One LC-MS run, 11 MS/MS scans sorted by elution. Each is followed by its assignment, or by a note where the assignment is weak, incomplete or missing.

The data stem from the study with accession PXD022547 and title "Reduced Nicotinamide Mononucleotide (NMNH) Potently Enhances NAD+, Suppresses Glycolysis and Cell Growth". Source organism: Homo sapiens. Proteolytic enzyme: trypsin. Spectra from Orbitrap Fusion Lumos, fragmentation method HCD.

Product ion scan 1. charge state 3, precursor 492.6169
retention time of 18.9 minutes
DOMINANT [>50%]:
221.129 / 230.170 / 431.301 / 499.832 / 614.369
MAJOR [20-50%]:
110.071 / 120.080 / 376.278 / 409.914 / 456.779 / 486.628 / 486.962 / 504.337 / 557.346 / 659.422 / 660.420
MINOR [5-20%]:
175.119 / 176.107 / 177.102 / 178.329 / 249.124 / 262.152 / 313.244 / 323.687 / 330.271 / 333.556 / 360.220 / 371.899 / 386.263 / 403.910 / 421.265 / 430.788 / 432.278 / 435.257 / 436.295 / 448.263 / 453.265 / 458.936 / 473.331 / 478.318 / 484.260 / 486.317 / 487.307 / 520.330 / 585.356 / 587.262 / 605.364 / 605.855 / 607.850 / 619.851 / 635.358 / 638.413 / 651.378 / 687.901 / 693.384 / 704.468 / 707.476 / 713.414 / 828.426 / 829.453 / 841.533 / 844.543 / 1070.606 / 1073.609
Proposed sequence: TFNDHK(tmt)QK(tmt)
Certainty: 99%
Share of listed intensity explained: 58% | Backbone bonds with an ion: 7 of 7 | Observed mass: 1474.829 Da
Fragment assignments: 110.071 (imm(H)) | 120.080 (imm(F)) | 221.129 (a2) | 230.170 (tag ion) | 249.124 (b2) | 371.899 (y5+++) | 376.278 (y1) | 409.914 (y6+++) | 431.301 (y3++) | 458.936 (y7+++) | 487.307 (y2-NH3) | 499.832 (y4++) | 504.337 (y2) | 557.346 (y5++) | 605.364 (y6-H2O++) | 605.855 (y6-NH3++) | 614.369 (y6++) | 687.901 (y7++)

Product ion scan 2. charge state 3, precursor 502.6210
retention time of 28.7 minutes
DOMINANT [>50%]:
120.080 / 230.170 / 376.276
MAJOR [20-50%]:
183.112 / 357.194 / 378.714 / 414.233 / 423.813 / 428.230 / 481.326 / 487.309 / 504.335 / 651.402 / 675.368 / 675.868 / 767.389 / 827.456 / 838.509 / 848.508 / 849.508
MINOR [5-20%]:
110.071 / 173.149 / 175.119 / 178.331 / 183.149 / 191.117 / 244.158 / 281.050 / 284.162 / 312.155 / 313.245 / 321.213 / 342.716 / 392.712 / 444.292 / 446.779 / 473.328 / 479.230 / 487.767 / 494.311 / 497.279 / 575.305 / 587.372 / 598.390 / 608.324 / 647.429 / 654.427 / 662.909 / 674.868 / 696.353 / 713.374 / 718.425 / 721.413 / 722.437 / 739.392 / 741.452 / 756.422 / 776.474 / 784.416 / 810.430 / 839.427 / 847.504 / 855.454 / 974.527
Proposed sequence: (tmt)-RTD(-h2o)EAAFQK(tmt)
Certainty: 55%
Could also be: (tmt)-RT(-h2o)DEAAFQK(tmt) (25%); (tmt)-RTDE(-h2o)AAFQK(tmt) (10%)
Observed mass: 1504.841 Da
Fragment assignments, taking the likeliest candidate: 120.080 (imm(F)) | 230.170 (tag ion) | 284.162 (b3-NH3++) | 357.194 (b4++) | 376.276 (y1) | 392.712 (b5++) | 428.230 (b6++) | 487.309 (y2-NH3) | 504.335 (y2) | 651.402 (y3) | 696.353 (b4-NH3) | 713.374 (b4) | 722.437 (y4) | 756.422 (a5) | 767.389 (b5-NH3) | 784.416 (b5) | 827.456 (a6) | 855.454 (b6)

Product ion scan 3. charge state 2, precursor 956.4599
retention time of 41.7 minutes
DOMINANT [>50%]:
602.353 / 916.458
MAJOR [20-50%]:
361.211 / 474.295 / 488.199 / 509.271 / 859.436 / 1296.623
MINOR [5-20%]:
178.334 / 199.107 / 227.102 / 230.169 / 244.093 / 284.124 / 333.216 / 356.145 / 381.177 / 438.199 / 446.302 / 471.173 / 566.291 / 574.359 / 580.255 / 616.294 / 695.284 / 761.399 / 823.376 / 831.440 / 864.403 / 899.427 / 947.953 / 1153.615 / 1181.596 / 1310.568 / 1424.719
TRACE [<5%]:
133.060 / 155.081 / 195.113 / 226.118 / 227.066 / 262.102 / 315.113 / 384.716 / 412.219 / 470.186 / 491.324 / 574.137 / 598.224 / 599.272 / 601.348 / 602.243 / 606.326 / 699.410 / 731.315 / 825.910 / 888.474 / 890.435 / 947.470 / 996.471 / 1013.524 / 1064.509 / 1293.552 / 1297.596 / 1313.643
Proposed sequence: MLQPC(cam)GPPADK(tmt)PEEN
Certainty: 45%
Could also be: anything else (55%)
Observed mass: 1910.905 Da
Fragment assignments: 133.060 (y1) | 230.169 (tag ion) | 244.093 (y2-H2O) | 262.102 (y2) | 470.186 (y4-H2O) | 471.173 (y4-NH3) | 488.199 (y4) | 761.399 (b12++) | 825.910 (b13++) | 890.435 (b14++) | 947.953 (parent-NH3++) | 1013.524 (y7-H2O) | 1424.719 (b11)

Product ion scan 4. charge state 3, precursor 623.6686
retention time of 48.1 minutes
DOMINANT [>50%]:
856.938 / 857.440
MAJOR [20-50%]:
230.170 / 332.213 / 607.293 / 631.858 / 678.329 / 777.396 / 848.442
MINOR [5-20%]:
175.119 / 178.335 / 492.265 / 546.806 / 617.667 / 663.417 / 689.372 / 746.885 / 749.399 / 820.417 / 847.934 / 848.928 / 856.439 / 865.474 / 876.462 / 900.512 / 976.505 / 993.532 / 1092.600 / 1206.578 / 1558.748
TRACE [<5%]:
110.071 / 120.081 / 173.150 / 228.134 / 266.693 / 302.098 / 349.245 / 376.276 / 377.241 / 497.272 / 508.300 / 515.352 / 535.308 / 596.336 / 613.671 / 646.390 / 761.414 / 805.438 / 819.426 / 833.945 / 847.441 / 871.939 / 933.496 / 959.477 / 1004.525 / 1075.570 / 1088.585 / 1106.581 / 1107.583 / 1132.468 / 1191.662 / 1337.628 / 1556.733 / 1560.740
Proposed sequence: not identified
Observed mass: 1867.984 Da

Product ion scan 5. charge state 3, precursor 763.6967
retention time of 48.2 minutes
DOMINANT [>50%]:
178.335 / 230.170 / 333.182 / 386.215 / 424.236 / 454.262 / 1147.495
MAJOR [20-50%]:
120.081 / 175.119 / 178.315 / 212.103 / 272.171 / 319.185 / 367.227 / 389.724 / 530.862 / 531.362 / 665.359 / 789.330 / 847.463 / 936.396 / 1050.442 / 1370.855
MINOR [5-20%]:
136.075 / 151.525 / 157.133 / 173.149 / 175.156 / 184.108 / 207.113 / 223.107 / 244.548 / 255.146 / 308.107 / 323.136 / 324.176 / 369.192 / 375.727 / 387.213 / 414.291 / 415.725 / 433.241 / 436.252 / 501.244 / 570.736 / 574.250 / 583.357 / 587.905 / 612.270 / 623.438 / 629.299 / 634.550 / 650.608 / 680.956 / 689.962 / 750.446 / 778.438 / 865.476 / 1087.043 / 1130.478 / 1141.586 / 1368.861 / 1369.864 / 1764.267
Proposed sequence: (tmt)-HSPNLSFEPNFC(cam)QDNPR with an M+1 precursor
Certainty: 99%
Share of listed intensity explained: 67% | Backbone bonds with an ion: 14 of 16 | Observed mass: 2288.068 Da (M+1 peak)
Fragment assignments: 120.081 (imm(F)) | 175.119 (y1) | 184.108 (int(PN-CO)) | 212.103 (int(PN)) | 230.170 (tag ion) | 255.146 (y2-NH3) | 272.171 (y2) | 308.107 (int(FC(cam))) | 324.176 (b4-H2O++) | 333.182 (b4++) | 367.227 (b1) | 369.192 (y3-NH3) | 386.215 (y3) | 389.724 (b5++) | 424.236 (b6-H2O++) | 433.241 (b6++) | 436.252 (b2-H2O) | 454.262 (b2) | 501.244 (y4) | 574.250 (y9++) | 612.270 (y5-NH3) | 629.299 (y5) | 665.359 (b4) | 750.446 (a5) | 778.438 (b5) | 789.330 (y6) | 847.463 (b6-H2O) | 865.476 (b6) | 936.396 (y7) | 1050.442 (y8) | 1130.478 (y9-NH3) | 1141.586 (b8) | 1147.495 (y9)

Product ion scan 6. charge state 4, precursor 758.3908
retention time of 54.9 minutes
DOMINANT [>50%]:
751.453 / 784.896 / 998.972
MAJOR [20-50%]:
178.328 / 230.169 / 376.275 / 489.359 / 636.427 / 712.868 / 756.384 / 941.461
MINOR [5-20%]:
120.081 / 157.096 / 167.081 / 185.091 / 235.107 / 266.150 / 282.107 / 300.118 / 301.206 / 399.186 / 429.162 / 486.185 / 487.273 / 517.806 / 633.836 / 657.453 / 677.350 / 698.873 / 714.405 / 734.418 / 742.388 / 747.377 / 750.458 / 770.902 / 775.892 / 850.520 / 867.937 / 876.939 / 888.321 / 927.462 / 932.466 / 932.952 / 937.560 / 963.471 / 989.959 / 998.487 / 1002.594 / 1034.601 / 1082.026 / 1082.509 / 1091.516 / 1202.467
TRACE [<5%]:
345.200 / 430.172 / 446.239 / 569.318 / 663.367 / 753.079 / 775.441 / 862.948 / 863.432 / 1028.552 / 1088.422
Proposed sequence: (tmt)-AGEARPGPTAESASGPSEDPSVN(deam)FLK(tmt)
Certainty: 99%
Share of listed intensity explained: 77% | Backbone bonds with an ion: 19 of 25 | Observed mass: 3029.534 Da
Fragment assignments: 120.081 (imm(F)) | 157.096 (int(PS-CO)) | 167.081 (int(PS-H2O)) | 185.091 (int(PS)) | 230.169 (tag ion) | 282.107 (int(DPS-H2O)) | 300.118 (int(DPS)) | 301.206 (b1) | 376.275 (y1) | 399.186 (int(PTAE)) | 429.162 (int(PSED)) | 487.273 (b3) | 489.359 (y2) | 517.806 (y7++) | 569.318 (b10++) | 633.836 (b11++) | 636.427 (y3) | 677.350 (b12++) | 712.868 (b13++) | 714.405 (b5) | 747.377 (b14-H2O++) | 751.453 (y4) | 756.384 (b14++) | 775.892 (b15-H2O++) | 784.896 (b15++) | 850.520 (y5) | 867.937 (b17-H2O++) | 876.939 (b17++) | 932.952 (b18-NH3++) | 937.560 (y6) | 941.461 (b18++) | 989.959 (b19-H2O++) | 998.972 (b19++) | 1034.601 (y7) | 1082.026 (y19++) | 1082.509 (b21-NH3++)

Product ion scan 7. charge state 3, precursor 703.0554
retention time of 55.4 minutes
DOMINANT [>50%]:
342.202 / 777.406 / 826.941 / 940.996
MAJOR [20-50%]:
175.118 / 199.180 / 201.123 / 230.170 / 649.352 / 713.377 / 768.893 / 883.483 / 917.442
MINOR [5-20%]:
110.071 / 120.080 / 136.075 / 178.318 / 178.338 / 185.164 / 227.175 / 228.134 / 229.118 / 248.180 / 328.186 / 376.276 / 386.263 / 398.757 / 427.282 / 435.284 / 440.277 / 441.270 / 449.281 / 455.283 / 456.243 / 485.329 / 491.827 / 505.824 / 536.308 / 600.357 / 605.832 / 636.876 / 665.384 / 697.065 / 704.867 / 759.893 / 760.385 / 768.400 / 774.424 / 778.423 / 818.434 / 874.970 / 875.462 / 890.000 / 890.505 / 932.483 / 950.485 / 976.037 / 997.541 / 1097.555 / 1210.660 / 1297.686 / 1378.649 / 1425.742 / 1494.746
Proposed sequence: LLDLVQQSC(cam)NYK(tmt)QLR
Certainty: 99%
Share of listed intensity explained: 71% | Backbone bonds with an ion: 9 of 14 | Observed mass: 2106.144 Da
Fragment assignments: 136.075 (imm(Y)) | 175.118 (y1) | 199.180 (a2) | 201.123 (int(LD-CO)) | 227.175 (b2) | 228.134 (int(VQ)) | 229.118 (int(LD)) | 230.170 (tag ion) | 328.186 (int(DLV)) | 342.202 (b3) | 441.270 (int(LDLV)) | 455.283 (b4) | 456.243 (int(DLVQ)) | 605.832 (y7++) | 649.352 (y8++) | 665.384 (b6-NH3) | 704.867 (y9-NH3++) | 713.377 (y9++) | 768.400 (y10-H2O++) | 768.893 (y10-NH3++) | 777.406 (y10++) | 818.434 (y11-NH3++) | 826.941 (y11++) | 874.970 (y12-NH3++) | 883.483 (y12++) | 932.483 (y13-NH3++) | 940.996 (y13++) | 997.541 (y14++) | 1210.660 (y7) | 1297.686 (y8) | 1425.742 (y9)

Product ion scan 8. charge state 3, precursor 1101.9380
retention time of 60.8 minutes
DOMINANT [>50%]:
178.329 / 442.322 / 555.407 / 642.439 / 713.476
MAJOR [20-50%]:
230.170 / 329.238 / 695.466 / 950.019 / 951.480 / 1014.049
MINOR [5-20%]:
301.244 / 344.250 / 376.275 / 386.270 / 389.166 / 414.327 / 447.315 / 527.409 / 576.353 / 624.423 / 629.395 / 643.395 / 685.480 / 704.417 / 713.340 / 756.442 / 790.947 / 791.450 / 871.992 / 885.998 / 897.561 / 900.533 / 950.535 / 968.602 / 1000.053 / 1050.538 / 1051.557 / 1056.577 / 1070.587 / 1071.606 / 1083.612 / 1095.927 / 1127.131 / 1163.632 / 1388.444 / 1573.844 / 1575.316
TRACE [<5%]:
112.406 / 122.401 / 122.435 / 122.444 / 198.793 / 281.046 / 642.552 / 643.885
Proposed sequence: (tmt)-RPAC(cam)TLK(tmt)PEC(cam)VQQLLVC(cam)SQEAK(tmt) with an M+1 precursor
Certainty: 99%
Share of listed intensity explained: 29% | Backbone bonds with an ion: 14 of 21 | Observed mass: 3302.792 Da (M+1 peak)
Fragment assignments: 230.170 (tag ion) | 376.275 (y1) | 386.270 (b1) | 447.315 (y2) | 576.353 (y3) | 643.395 (b7++) | 704.417 (y4) | 756.442 (b9++) | 791.450 (y5) | 885.998 (b11++) | 950.019 (b12++) | 951.480 (y6) | 1014.049 (b13++) | 1050.538 (y7) | 1070.587 (b14++) | 1095.927 (parent-NH3+++) | 1127.131 (b15++) | 1163.632 (y8)

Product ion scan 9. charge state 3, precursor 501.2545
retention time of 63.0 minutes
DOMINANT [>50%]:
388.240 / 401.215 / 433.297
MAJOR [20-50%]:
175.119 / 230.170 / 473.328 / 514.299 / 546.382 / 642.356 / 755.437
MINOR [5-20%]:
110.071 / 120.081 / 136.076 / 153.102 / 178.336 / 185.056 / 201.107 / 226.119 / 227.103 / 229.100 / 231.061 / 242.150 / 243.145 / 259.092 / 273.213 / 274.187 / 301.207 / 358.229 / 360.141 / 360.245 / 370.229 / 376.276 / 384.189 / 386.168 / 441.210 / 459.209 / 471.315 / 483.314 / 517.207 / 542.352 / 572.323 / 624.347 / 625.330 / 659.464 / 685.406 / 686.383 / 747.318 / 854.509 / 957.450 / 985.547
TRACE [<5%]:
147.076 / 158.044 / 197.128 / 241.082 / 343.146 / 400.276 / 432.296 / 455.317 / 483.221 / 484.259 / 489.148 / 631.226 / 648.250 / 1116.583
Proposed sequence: SSNPMMVLQLPER
Certainty: 99%
Share of listed intensity explained: 35% | Backbone bonds with an ion: 8 of 12 | Observed mass: 1500.742 Da
Fragment assignments: 147.076 (a2) | 175.119 (y1) | 201.107 (y3++) | 343.146 (int(NPM)) | 360.141 (int(PMM)) | 384.189 (y3-NH3) | 386.168 (b4) | 401.215 (y3) | 459.209 (int(PMMV)) | 514.299 (y4) | 517.207 (b5) | 624.347 (y5-H2O) | 625.330 (y5-NH3) | 631.226 (b6-NH3) | 642.356 (y5) | 648.250 (b6) | 747.318 (b7) | 755.437 (y6) | 854.509 (y7) | 985.547 (y8) | 1116.583 (y9)

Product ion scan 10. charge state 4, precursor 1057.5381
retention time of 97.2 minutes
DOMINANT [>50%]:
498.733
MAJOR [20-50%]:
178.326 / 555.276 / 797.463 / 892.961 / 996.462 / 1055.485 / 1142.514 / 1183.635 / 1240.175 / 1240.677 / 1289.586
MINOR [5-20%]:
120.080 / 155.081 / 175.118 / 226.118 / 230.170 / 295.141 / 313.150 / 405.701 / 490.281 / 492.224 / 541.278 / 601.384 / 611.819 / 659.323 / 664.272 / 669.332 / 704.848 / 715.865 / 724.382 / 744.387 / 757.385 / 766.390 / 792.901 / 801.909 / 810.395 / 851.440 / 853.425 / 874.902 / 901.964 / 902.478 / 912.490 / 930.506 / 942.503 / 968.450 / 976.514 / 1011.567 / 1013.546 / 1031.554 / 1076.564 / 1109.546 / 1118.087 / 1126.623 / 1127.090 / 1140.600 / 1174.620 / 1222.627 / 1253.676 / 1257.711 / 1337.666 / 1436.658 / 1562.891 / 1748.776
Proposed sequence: (tmt)-QHEADADLIN(deam)AGK(tmt)ETVTILPGASFFSSDESFAMIR
Certainty: 95%
Share of listed intensity explained: 62% | Backbone bonds with an ion: 20 of 34 | Observed mass: 4226.123 Da
Fragment assignments: 120.080 (imm(F)) | 155.081 (int(PG)) | 175.118 (y1) | 226.118 (int(PGA)) | 230.170 (tag ion) | 313.150 (int(PGAS)) | 405.701 (b5++) | 490.281 (y4) | 498.733 (b7++) | 555.276 (b8++) | 611.819 (b9++) | 669.332 (b10++) | 704.848 (b11++) | 724.382 (y6) | 810.395 (b5) | 853.425 (y7) | 874.902 (y16++) | 968.450 (y8) | 976.514 (b14++) | 996.462 (b7) | 1055.485 (y9) | 1076.564 (b16++) | 1109.546 (b8) | 1118.087 (b17-H2O++) | 1127.090 (b17++) | 1142.514 (y10) | 1174.620 (b18-H2O++) | 1183.635 (b18++) | 1222.627 (b9) | 1240.175 (b19++) | 1240.677 (b19++ M+1) | 1289.586 (y11) | 1337.666 (b10) | 1436.658 (y12) | 1748.776 (y16)

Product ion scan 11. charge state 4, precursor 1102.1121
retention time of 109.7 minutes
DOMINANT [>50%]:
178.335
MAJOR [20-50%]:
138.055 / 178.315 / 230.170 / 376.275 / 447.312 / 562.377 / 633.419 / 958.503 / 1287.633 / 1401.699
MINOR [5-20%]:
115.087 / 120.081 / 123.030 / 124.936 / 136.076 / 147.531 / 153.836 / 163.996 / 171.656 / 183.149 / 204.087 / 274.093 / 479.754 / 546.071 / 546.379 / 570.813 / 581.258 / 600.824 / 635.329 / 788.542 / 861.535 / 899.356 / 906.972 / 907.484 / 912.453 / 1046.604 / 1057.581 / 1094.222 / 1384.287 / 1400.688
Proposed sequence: (tmt)-IVENSDAVTEILNNAELLK(tmt)QIVYC(cam)IGGENLSVAK(tmt) with an M+1 precursor
Certainty: 55%
Could also be: anything else (45%)
Observed mass: 4404.419 Da (M+1 peak)
Fragment assignments: 136.076 (imm(Y)) | 230.170 (tag ion) | 376.275 (y1) | 447.312 (y2) | 546.379 (y3) | 633.419 (y4) | 958.503 (b7) | 1046.604 (y8) | 1057.581 (b8)